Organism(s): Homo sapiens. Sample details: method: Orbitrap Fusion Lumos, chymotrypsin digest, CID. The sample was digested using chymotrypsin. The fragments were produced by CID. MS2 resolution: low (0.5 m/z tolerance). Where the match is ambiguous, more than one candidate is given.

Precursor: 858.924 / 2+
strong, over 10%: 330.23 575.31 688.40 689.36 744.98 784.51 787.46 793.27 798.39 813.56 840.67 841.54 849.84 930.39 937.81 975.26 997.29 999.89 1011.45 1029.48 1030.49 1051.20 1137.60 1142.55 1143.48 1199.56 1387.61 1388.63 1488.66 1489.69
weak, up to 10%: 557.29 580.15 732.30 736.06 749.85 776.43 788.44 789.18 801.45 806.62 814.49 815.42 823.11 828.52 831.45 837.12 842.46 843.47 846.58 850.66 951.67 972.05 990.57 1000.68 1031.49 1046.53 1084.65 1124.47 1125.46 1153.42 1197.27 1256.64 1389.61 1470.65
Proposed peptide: LLTDDQDEVLGGMTPL
Estimated probability: 99%
Modifications: none | Formula: C73H121N17O28S | Monoisotopic mass: 1715.8288 Da | Bonds covered: 9 of 15 | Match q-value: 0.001 | From protein: N-acetylglucosamine-6-sulfatase (GNS, P15586) | Position in protein: 52-67 | Species: Homo sapiens | Observed mass: 1715.833 Da
Assignments:
330.23 → y3
575.31 → y6
688.40 → y7
787.46 → y8
1031.49 → y10
801.45 → b7
930.39 → b8
1029.48 → b9
1142.55 → b10
1199.56 → b11
1256.64 → b12
1387.61 → b13
1488.66 → b14
557.29 → y6-18
1011.45 → b9-18
1124.47 → b10-18
1470.65 → b14-18
849.84 → p-18^2+
689.36 → y7 13C
788.44 → y8 13C
1030.49 → b9 13C
1143.48 → b10 13C
1388.63 → b13 13C
1489.69 → b14 13C